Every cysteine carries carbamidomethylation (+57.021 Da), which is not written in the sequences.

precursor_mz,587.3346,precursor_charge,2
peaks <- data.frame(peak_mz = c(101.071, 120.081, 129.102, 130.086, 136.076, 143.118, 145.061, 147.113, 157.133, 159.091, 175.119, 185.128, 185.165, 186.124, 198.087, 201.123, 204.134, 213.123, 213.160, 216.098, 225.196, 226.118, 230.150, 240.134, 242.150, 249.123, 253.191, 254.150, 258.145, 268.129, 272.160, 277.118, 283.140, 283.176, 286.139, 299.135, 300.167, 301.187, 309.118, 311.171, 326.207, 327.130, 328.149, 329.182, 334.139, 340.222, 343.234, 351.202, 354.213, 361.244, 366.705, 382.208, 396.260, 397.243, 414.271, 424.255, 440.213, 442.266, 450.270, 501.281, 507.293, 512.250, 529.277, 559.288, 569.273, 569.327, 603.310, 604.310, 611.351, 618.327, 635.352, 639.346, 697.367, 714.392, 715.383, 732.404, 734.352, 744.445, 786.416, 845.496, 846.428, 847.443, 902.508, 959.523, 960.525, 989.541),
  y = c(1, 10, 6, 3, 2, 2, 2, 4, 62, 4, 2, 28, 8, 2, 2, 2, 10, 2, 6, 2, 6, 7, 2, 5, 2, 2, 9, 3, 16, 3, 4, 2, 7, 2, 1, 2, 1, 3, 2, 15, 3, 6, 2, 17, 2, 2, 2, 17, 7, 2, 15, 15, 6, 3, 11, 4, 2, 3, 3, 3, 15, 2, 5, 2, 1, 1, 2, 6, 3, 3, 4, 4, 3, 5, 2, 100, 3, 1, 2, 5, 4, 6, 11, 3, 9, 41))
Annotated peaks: 147.113 [y_1 +K]; 204.134 [y_2 +G]; 351.202 [y_3 +F]; 450.270 [y_4 +V]; 507.293 [y_5 +G]; 635.352 [y_6 +Q]; 732.404 [y_7 +P]; 366.705 [y_7^2]; 902.508 [y_9 +GL]; 989.541 [y_10 +S]; 185.128 [b_2 +AL]; 272.160 [b_3 +S]; 329.182 [b_4 +G]; 442.266 [b_5 +L]; 129.102 [y_1-18]; 130.086 [y_1-17]; 186.124 [y_2-18]; 618.327 [y_6-17]; 715.383 [y_7-17]; 254.150 [b_3-18]; 311.171 [b_4-18]; 424.255 [b_5-18]; 157.133 [a_2]; 301.187 [a_4]; 414.271 [a_5]; 145.061 [internal-SG]; 201.123 [internal-LS]; 226.118 [internal-PQ]; 240.134 [internal-LSG-18]; 258.145 [internal-LSG]; 283.140 [internal-PQG]; 382.208 [internal-PQGV]; 529.277 [internal-PQGVF]; 101.071 [immonium Q]; 120.081 [immonium F]
Best candidate: ALSGLPQGVFGK
Estimated probability: 99%
PTMs: none | Elemental formula: C54H88N14O15 | Protein match: Carboxypeptidase N subunit 2 (CPN2, P22792) | Protein positions: 204-215 | Neutral mass: 1172.655 Da | Residues whose order the peaks leave open: A1-L2

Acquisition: The sample was taken from Homo sapiens. The sample: extract: depleted plasma, basic reversed-phase peptide fraction; fraction: 6. The peptide ions were fragmented by HCD.